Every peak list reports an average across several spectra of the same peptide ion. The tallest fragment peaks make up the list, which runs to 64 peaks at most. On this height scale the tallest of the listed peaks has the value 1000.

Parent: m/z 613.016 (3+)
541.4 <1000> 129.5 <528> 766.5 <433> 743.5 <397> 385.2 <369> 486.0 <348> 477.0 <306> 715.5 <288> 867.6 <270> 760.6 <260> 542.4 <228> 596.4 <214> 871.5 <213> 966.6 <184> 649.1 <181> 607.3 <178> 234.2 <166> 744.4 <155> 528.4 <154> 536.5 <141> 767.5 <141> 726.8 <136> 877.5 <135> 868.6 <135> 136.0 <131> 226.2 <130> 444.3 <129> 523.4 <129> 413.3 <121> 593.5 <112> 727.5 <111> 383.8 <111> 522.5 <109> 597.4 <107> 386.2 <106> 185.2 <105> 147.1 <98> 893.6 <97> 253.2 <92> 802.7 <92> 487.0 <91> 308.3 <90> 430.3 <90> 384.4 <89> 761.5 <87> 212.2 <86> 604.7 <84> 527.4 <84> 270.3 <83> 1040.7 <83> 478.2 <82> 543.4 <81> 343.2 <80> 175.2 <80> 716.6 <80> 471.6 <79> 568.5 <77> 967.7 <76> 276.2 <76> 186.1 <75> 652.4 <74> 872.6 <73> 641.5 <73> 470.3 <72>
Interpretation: IRDPNFKVTPQPPLSK
How sure: near certain, 99%
PTMs: none | Chemical formula: C84H137N23O23 | Share of listed intensity explained: 60% | Source protein: Phosphoenolpyruvate carboxylase 1 (PEP1, P04711) | Position in protein: 912-927 | Taxon: Zea mays | Residues the ladder does not order: I1-R2, P4-N5, P10-Q11, P13-L14
Ion assignments: 147.1 (y_1), 234.2 (y_2), 444.3 (y_4), 541.4 (y_5), 766.5 (y_7), 383.8 (y_7²⁺), 867.6 (y_8), 966.6 (y_9), 270.3 (b_2), 385.2 (b_3), 596.4 (b_5), 743.5 (b_6), 871.5 (b_7), 486.0 (b_8²⁺), 536.5 (b_9²⁺), 649.1 (b_11²⁺), 802.7 (b_14²⁺), 652.4 (y_6-NH3), 477.0 (b_8-H2O²⁺), 527.4 (b_9-H2O²⁺), 523.4 (y_5-H2O or y_14³⁺), 607.3 (precursor-H2O³⁺), 386.2 (b_3 isotope), 542.4 (y_5 isotope), 597.4 (b_5 isotope), 744.4 (b_6 isotope), 767.5 (y_7 isotope), 868.6 (y_8 isotope), 872.6 (b_7 isotope), 967.7 (y_9 isotope)

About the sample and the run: Species of origin: Zea mays. Fragmented using HCD. Fragment masses are of low resolution, good to about 0.5 m/z.